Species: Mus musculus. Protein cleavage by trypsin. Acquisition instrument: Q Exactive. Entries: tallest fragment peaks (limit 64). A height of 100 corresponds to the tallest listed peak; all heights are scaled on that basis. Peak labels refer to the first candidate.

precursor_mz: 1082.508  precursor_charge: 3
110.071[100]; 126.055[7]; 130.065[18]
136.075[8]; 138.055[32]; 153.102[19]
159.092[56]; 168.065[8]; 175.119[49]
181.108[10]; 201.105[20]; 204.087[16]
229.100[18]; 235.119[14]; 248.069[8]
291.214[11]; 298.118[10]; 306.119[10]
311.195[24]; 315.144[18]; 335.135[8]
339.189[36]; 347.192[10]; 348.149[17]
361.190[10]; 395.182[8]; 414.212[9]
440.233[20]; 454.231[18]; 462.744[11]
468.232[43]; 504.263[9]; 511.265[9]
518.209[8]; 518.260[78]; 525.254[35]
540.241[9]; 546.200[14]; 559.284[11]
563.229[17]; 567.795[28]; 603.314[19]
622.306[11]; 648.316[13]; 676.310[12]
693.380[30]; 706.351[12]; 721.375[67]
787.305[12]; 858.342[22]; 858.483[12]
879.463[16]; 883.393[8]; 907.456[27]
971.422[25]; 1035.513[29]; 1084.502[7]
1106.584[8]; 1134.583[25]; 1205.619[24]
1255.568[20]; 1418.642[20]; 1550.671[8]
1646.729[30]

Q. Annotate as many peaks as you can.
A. 110.07 Imm-H | 136.08 Imm-Y | 159.09 Imm-W | 175.12 y1 | 201.11 int PM-CO | 229.10 int PM | 235.12 int HP | 248.07 int SC[Carbamidomethyl] | 311.20 a2 | 315.14 int WQ | 335.14 int YGN | 339.19 b2 | 361.19 b6 2+ | 395.18 int WAH | 414.21 int VWQ | 440.23 a3 | 454.23 b7 2+ | 468.23 b3 | 511.27 int PVWQ | 518.26 b8 2+ | 525.25 b4 | 540.24 y4 | 559.28 b9-NH3 2+ | 563.23 int PMYGN | 567.80 b9 2+ | 603.31 b10 2+ | 622.31 b5 | 676.31 int PMYGNI | 693.38 a6 | 721.38 b6 | 787.31 y6 | 858.34 y7 | 879.46 a7 | 883.39 y15-H2O 2+ | 907.46 b7 | 971.42 y8 | 1035.51 b8 | 1084.50 y9 | 1106.58 a9 | 1134.58 b9 | 1205.62 b10 | 1255.57 y11 | 1418.64 y12 | 1646.73 y14

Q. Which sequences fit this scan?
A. [iTRAQ4plex]-GHEGPVWQVAWAHPMYGNILASC[Carbamidomethyl]SYDR
Conf.: confident, 99%
Competing matches: none in contention